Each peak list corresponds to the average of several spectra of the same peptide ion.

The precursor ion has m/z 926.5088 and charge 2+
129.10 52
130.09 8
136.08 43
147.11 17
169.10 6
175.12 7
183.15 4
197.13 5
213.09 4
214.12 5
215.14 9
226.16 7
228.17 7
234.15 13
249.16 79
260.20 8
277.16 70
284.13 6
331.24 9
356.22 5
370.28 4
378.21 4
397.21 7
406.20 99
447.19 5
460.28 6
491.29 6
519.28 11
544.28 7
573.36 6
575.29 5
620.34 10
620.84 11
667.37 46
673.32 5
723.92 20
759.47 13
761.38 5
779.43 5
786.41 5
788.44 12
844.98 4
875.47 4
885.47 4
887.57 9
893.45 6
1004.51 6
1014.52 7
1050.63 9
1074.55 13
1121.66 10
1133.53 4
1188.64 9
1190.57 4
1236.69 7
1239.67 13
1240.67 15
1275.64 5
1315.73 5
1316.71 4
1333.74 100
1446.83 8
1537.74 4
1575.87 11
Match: YIELPDAYKSVIEALK (0.99)
PTMs: none; Calculated mass: 1851.0030 Da; Matched intensity: 78%; Organism: Escherichia coli; Residues whose order the peaks leave open: S10-V11
Ions assigned: y1-H2O = 129.10, y1-NH3 = 130.09, Imm-Y = 136.08, y1 = 147.11, int(PD) = 213.09, a2 = 249.16, y2 = 260.20, b2 = 277.16, int(PDA) = 284.13, y3 = 331.24, int(IEL) = 356.22, a3 = 378.21, int(LPDA) = 397.21, b3 = 406.20, int(PDAY) = 447.19, y4 = 460.28, a4 = 491.29, b4 = 519.28, y5 = 573.36, int(PDAYK) = 575.29, y12^2 = 667.37, y13^2 = 723.92, y7 = 759.47, y14-H2O^2 = 779.43, y14^2 = 788.44, y15^2 = 844.98, y8 = 887.57, y9 = 1050.63, y10 = 1121.66, y11 = 1236.69, y12-H2O = 1315.73, y12-NH3 = 1316.71, y12 = 1333.74, y13 = 1446.83, y14 = 1575.87

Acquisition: Biological source: Escherichia coli. Precursor fragmentation: HCD.